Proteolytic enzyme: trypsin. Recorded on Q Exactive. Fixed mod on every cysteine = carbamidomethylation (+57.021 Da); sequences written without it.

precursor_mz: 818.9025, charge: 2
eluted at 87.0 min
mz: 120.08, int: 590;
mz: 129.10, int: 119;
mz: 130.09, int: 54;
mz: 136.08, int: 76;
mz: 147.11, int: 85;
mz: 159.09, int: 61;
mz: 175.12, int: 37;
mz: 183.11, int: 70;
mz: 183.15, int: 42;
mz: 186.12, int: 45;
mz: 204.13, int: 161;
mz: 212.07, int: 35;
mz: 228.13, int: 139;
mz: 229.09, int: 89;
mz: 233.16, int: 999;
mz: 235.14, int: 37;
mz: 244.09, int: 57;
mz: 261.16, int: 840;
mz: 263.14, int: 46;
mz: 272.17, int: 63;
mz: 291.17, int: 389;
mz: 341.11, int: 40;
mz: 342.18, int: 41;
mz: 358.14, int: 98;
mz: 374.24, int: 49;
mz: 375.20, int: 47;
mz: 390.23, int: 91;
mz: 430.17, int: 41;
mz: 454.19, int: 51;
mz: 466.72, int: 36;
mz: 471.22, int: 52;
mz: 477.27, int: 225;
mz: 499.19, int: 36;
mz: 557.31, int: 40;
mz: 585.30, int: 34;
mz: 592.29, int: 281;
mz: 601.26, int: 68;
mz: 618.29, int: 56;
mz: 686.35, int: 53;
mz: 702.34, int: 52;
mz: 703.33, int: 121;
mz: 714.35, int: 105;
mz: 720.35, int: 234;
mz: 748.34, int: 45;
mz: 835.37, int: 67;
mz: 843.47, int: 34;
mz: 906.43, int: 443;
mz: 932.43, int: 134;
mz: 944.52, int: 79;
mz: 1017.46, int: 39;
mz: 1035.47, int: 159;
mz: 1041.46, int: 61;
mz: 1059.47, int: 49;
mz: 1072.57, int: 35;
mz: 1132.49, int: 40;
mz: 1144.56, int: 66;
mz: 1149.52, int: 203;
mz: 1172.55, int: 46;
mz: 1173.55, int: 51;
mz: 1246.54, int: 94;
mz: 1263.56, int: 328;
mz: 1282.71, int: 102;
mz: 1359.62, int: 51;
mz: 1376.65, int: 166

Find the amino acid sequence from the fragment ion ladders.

Taking the precursor at m/z 818.9025 with its charge of 2+, we get a neutral mass of 1635.790 Da.

Start at 19.018 (water plus a proton) and follow the y series from the C-terminus:
y1 147.11: +128.09 = K
y2 204.13: +57.02 = G
y3 291.17: +87.04 = S
y4 390.23: +99.06 = V
y5 477.27: +87.04 = S
y6 592.29: +115.02 = D
y7 720.35: +128.06 = Q
y8 906.43: +186.08 = W
y9 1035.47: +129.04 = E
y10 1149.52: +114.05 = N
y11 1263.56: +114.04 = N
y12 1376.65: +113.09 = L/I
Mass difference, last y ion to MH+: 260.15 = a gap that fits F + L/I (order open)

Reading the b ions from the N-terminus, with a proton (1.007) as the start:
b2 261.16: +260.15 = a gap that fits F + L/I (order open)
b3 374.24: +113.08 = L/I

The steps fix <260.15>LNNEWQDSVSGK, where a mass stands for residues that they leave open. L = Leu or Ile.

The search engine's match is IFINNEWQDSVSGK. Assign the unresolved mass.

IF accounts for the 260.15 gap (calc. 260.152).
The whole peptide comes to 1635.789 Da, against 1635.790 measured.

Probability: 99%
Assignments: imm. F = 120.08; y1-H2O = 129.10; y1-NH3 = 130.09; y1 = 147.11; imm. W = 159.09; y2-H2O = 186.12; y2 = 204.13; int IN = 228.13; int NN = 229.09; a2 = 233.16; int NE = 244.09; b2 = 261.16; y3 = 291.17; int INN = 342.18; int NNE = 358.14; b3 = 374.24; int FIN = 375.20; y4 = 390.23; int NEW = 430.17; int INNE = 471.22; y5 = 477.27; b5-NH3 = 585.30; y6 = 592.29; y7-H2O = 702.34; y7-NH3 = 703.33; b6-NH3 = 714.35; y7 = 720.35; y8 = 906.43; y9-H2O = 1017.46; y9 = 1035.47; y10-NH3 = 1132.49; y10 = 1149.52; y11-NH3 = 1246.54; y11 = 1263.56; y12-NH3 = 1359.62; y12 = 1376.65